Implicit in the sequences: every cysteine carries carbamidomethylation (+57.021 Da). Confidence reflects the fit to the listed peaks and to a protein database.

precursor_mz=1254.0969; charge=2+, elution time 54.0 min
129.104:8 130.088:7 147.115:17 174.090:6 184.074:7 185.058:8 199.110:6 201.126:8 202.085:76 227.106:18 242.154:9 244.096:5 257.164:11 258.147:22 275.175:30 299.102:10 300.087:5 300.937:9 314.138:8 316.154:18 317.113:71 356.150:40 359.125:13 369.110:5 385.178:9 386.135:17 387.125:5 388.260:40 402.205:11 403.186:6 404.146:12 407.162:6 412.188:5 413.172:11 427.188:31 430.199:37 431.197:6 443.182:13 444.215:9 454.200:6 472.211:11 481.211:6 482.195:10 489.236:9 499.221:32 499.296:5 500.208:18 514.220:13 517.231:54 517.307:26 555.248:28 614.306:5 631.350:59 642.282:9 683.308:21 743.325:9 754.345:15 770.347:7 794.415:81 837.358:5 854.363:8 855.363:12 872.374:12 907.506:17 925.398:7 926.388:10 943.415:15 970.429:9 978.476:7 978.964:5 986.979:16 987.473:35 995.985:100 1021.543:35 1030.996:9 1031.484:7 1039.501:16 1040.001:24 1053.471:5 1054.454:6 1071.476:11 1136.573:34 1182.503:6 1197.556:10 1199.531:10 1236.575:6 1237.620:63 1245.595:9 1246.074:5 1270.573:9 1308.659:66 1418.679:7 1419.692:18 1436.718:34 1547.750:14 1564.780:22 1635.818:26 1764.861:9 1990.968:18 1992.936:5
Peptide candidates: {"NSDLSPEEAQQATDNIYNELQK": 0.99}
Modified residues: none
Chemical formula: C104H163N29O43
Theoretical neutral mass: 2506.1460 Da
Explained intensity: 87%
Backbone bonds with an ion: 19 of 21
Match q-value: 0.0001
Protein: CAP-Gly protein (RAK27_13375, A0AAW9K871)
Measured neutral mass: 2506.179 Da
Residues the ladder does not order: N1-S2, P6-E7
Assigned peaks: 129.10 y1-H2O+, 130.09 y1-NH3+, 147.12 y1+, 174.09 a2+, 184.07 b2-H2O+, 185.06 b2-NH3+, 199.11 PE-CO internal, 201.13 LS internal, 202.09 b2+, 227.11 PE internal, 242.15 LQ internal, 244.10 NE internal, 257.16 y2-H2O+, 258.15 y2-NH3+, 275.18 y2+, 299.10 b3-H2O+, 300.09 b3-NH3+, 314.14 SPE internal, 316.15 SDL internal, 317.11 b3+, 356.15 PEE internal, 388.26 y3+, 402.21 a4+, 403.19 SDLS internal, 407.16 YNE internal, 412.19 b4-H2O+, 413.17 b4-NH3+, 427.19 PEEA internal, 430.20 b4+, 443.18 SPEE internal, 444.22 TDNI internal, 489.24 a5+, 499.22 b5-H2O+, 499.30 y4-H2O+, 500.21 b5-NH3+, 517.23 b5+, 517.31 y4+, 555.25 PEEAQ internal, 631.35 y5+, 683.31 PEEAQQ internal, 743.33 b7+, 794.42 y6+, 854.36 b8-H2O+, 872.37 b8+, 907.51 y7+, 925.40 b9-H2O+, 926.39 b9-NH3+, 943.42 b9+, 986.98 y17-H2O++, 987.47 y17-NH3++, 995.99 y17++, 1021.54 y8+, 1031.00 y18-NH3++, 1039.50 y18++, 1040.00 y18++ 13C, 1053.47 b10-H2O+, 1054.45 b10-NH3+, 1071.48 b10+, 1136.57 y9+, 1182.50 b11-NH3+, 1199.53 b11+, 1237.62 y10+, 1270.57 b12+, 1308.66 y11+, 1419.69 y12-NH3+, 1436.72 y12+, 1547.75 y13-NH3+, 1564.78 y13+, 1635.82 y14+, 1764.86 y15+, 1990.97 y17+

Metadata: Recorded for this sample: material: bacterial cells; medium: meat simulation medium; time: exponential growth phase. The proteins underwent trypsin digestion. Which instrument and fragmentation? Q Exactive HF-X and HCD.